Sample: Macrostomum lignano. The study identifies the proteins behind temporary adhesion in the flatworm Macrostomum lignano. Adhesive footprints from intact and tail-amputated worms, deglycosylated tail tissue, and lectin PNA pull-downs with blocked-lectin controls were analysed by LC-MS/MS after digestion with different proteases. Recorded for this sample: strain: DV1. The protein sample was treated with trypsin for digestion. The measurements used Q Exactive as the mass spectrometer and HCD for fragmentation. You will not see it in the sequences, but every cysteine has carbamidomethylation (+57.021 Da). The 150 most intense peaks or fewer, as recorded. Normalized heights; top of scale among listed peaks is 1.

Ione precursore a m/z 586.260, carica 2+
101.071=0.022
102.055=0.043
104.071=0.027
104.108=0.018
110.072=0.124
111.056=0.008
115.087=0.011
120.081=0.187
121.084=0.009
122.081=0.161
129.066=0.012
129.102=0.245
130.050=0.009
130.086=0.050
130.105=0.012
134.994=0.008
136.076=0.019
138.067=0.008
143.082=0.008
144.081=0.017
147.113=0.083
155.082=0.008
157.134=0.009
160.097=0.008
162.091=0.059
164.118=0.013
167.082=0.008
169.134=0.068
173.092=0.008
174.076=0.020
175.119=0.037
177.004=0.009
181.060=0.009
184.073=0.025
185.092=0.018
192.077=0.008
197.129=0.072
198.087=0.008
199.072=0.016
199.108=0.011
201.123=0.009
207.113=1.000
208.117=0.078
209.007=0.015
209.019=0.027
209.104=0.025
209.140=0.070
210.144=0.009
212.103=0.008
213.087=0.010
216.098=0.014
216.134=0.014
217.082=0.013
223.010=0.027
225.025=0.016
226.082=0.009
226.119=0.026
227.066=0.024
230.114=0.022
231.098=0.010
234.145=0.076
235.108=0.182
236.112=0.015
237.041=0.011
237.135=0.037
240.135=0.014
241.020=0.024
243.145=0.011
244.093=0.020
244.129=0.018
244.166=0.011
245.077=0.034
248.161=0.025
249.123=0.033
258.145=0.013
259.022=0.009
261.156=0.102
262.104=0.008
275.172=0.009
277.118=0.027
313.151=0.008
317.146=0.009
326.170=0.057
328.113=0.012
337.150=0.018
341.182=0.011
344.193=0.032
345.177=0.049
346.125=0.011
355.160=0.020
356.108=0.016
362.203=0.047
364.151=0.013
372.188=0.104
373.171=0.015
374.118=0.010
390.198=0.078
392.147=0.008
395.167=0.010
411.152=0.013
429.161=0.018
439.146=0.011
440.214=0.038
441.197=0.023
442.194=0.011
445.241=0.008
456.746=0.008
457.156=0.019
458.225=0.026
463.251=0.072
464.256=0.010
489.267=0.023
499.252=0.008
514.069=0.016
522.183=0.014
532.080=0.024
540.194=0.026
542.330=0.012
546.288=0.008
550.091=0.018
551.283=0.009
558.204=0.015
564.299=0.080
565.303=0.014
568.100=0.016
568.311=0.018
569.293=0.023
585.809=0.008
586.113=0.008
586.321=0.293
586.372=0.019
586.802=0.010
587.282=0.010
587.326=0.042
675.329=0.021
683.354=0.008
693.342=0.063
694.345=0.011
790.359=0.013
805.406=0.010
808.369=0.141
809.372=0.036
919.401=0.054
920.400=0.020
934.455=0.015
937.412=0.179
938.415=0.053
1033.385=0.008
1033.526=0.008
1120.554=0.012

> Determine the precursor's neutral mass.
1170.505 Da, obtained as 2 × (m/z − 1.00728).

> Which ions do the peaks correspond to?
- 147.11: y1
- 234.15: y2
- 362.20: y3
- 463.25: y4
- 564.30: y5
- 693.34: y6
- 808.37: y7
- 937.41: y8
- 235.11: b2
- 364.15: b3
- 129.10: y1-H2O
- 130.09: y1-NH3
- 216.13: y2-H2O
- 344.19: y3-H2O
- 345.18: y3-NH3
- 445.24: y4-H2O
- 546.29: y5-H2O
- 675.33: y6-H2O
- 790.36: y7-H2O
- 919.40: y8-H2O
- 207.11: a2
- 198.09: int QS-H2O
- 212.10: int TQ-H2O
- 213.09: int ET-H2O
- 216.10: int QS
- 217.08: int ED-CO
- 227.07: int ED-H2O
- 230.11: int TQ
- 231.10: int ET
- 245.08: int ED
- 249.12: int FE-CO
- 277.12: int FE
- 317.15: int TQS
- 328.11: int DET-H2O
- 346.13: int DET
- 356.11: int EDE-H2O
- 374.12: int EDE
- 392.15: int FED
- 101.07: immonium Q
- 102.06: immonium E
- 120.08: immonium F
- 121.08: immonium F iso1
- 130.11: y1-H2O iso1
- 208.12: a2 iso1
- 236.11: b2 iso1
- 464.26: y4 iso1
- 565.30: y5 iso1
- 694.35: y6 iso1
- 809.37: y7 iso1
- 920.40: y8-H2O iso1
- 938.42: y8 iso1

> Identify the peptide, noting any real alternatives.
  SFEDETTQSK (0.99)